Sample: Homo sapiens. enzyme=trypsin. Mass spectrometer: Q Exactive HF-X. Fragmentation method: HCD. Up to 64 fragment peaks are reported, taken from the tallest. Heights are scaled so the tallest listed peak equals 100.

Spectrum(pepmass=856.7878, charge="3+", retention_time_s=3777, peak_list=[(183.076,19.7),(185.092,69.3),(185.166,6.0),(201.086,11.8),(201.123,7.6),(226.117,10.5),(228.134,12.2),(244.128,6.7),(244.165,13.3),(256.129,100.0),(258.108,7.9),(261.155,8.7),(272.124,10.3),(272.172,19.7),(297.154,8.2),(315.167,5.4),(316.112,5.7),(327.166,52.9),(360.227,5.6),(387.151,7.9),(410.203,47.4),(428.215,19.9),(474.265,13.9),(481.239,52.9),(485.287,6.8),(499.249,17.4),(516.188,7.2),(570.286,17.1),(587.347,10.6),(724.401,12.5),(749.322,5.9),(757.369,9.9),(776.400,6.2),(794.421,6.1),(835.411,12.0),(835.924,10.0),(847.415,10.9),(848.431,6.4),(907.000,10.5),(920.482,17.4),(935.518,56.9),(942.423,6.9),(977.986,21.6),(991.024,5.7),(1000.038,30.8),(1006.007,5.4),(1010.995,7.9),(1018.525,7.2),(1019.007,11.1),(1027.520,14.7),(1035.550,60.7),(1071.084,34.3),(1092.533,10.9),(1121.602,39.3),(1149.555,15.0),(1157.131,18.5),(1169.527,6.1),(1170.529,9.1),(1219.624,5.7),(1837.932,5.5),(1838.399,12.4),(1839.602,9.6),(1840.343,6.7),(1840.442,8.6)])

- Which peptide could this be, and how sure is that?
  [+42.0106]-AAAATAAEGVPSRGPPGEVIHLNVGGK
Est. probability: 0.99

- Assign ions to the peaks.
  183.076 is internal AE-H2O, 185.092 is b2, 201.086 is internal AE, 228.134 is a3, 244.128 is y3-NH3, 256.129 is b3, 258.108 is internal AEG, 261.155 is y3, 272.124 is internal AAE, 315.167 is internal AAAT, 327.166 is b4, 360.227 is y4, 410.203 is b5-H2O, 428.215 is b5, 474.265 is y5, 481.239 is b6-H2O, 499.249 is b6, 570.286 is b7, 587.347 is y6, 724.401 is y7, 907.000 is y18++, 935.518 is y19++, 991.024 is y20-H2O++, 1000.038 is y20++, 1035.550 is y21++, 1071.084 is y22++, 1121.602 is y23++, 1157.131 is y24++, 1219.624 is y26-NH3++

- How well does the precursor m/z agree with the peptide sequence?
  Theory gives m/z 856.7891; the error is then -1.6 ppm.